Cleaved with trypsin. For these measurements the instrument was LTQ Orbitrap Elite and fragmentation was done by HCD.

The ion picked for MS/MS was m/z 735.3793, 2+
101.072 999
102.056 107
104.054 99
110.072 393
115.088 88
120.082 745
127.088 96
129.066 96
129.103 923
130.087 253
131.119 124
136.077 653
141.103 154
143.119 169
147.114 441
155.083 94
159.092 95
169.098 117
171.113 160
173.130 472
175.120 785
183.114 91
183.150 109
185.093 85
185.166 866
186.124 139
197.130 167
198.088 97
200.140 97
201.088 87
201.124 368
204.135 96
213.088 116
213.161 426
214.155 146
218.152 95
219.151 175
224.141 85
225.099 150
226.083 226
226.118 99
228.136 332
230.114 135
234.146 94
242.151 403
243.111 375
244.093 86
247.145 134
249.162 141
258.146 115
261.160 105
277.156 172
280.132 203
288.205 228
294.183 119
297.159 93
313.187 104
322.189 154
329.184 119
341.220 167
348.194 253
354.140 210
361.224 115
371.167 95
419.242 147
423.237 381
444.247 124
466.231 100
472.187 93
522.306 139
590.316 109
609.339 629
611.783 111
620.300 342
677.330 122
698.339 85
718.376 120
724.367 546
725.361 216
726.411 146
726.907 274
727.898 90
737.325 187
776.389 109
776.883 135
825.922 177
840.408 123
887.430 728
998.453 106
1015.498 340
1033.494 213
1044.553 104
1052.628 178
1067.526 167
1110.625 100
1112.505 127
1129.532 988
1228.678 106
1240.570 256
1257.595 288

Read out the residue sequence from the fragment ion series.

The precursor at m/z 735.3793 with charge 2+ has a neutral mass of 1468.744 Da.

We read the y series from the C-terminus, starting from water plus a proton (19.018):
y1 175.120: +156.102 = R
y2 322.189: +147.069 = F
y3 423.237: +101.048 = T
y4 522.306: +99.069 = V
y5 609.339: +87.033 = S
y6 724.367: +115.028 = D
y7 887.430: +163.063 = Y
y8 1015.498: +128.068 = Q
y9 1129.532: +114.034 = N
y10 1257.595: +128.063 = Q
Difference between MH+ and the last y ion: 212.16 = a gap consistent with L/I + V

b ladder from the N-terminus, baseline proton = 1.007:
b2 213.161: +212.154 = a gap consistent with L/I + V
b3 341.220: +128.059 = Q

Sequence with mass gaps: {212.154}QNQYDSVTFR.

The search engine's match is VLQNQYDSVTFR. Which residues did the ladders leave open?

VL accounts for the 212.154 gap (calc. 212.152).
Whole peptide: calculated 1468.731 Da, measured 1468.744.

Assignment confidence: confident, 99%
Peak annotations:
imm(Q) 101.072
imm(F) 120.082
imm(Y) 136.077
y1 175.120
a2 185.166
b2 213.161
y2 322.189
b3 341.220
internal VTF 348.194
internal QNQ 371.167
y3 423.237
y4 522.306
y5 609.339
y10-H2O++ 620.300
y11-NH3++ 677.330
y6 724.367
y7 887.430
y8 1015.498
y9-NH3 1112.505
y9 1129.532
y10-NH3 1240.570
y10 1257.595